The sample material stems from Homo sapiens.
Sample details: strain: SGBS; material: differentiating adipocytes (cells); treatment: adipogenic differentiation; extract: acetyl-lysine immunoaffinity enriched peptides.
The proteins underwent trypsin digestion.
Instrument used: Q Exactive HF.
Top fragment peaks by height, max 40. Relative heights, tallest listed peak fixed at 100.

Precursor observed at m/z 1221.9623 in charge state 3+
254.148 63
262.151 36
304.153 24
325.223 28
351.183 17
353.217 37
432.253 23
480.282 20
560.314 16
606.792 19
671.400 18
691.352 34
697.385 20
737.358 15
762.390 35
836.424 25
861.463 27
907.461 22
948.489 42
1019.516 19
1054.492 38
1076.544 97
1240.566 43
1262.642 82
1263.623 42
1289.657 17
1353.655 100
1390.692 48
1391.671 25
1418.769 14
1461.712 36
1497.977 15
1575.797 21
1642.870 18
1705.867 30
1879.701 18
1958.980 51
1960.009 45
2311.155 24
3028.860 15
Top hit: ALEQGHTVAM(ox)WIPGVVPLSSLAQWGASVAMQAVSR (0.99)
Modified residues: oxidation on M10
Molecular formula: C163H259N45O47S2
Precursor mass error: -1.4 ppm
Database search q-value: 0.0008
Protein match: Perilipin-1 (PLIN1, O60240)
Taxon: Homo sapiens
Fragment annotation:
- 1353.655: b12
- 1076.544: y11
- 1262.642: y12
- 254.148: int(PGV)
- 1958.980: y19
- 1390.692: y13
- 1240.566: b11
- 948.489: y9
- 1054.492: b10
- 353.217: int(PGVV)
- 262.151: y2
- 1461.712: y14
- 762.390: y7
- 691.352: y6
- 1705.867: b16
- 861.463: y8
- 836.424: b8
- 432.253: y4
- 907.461: b9
- 1019.516: y10
- 1289.657: b12-CH4SO
- 560.314: y5
- 737.358: b7